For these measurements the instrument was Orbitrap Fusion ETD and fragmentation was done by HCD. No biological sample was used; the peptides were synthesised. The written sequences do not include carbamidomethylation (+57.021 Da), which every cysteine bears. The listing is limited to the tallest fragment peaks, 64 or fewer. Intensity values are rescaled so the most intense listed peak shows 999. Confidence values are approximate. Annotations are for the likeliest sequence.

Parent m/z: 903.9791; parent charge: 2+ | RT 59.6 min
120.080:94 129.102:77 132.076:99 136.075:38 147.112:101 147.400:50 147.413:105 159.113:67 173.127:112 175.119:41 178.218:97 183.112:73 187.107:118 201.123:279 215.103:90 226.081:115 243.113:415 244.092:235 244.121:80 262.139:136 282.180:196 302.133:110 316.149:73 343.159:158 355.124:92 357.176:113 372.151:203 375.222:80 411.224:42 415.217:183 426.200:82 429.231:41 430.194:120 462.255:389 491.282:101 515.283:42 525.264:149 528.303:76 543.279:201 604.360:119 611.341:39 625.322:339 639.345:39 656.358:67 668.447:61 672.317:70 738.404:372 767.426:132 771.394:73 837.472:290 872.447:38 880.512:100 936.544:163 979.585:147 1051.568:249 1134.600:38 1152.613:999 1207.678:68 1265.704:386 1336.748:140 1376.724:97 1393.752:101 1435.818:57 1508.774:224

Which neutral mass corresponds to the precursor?
Applying (m/z − 1.00728) × 2 yields 1805.944 Da.

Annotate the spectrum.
[(129.102, "y1-H2O"), (136.075, "imm(Y)"), (147.112, "y1"), (187.107, "y2-NH3"), (226.081, "b2-NH3"), (243.113, "b2"), (244.121, "b2+i"), (355.124, "b3-NH3"), (357.176, "int QEV"), (372.151, "b3"), (491.282, "y5"), (604.360, "y6"), (767.426, "y7"), (880.512, "y8"), (979.585, "y9"), (1207.678, "y11"), (1336.748, "y12"), (1435.818, "y13")]

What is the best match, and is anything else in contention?
1. NQEVEDIVIYLSSLGK - 99%
Looks chimeric with: ISVDQITDVVLYSLDK, 2+, precursor 904.49. Ions: b2 201.123, y2 262.139, y3 375.222, b4 415.217, y4 462.255, b5 543.279, y5 625.322, b6 656.358, y6 738.404, y7 837.472, y8 936.544, y9 1051.568, y10 1152.613, y11 1265.704, y12 1393.752, y13 1508.774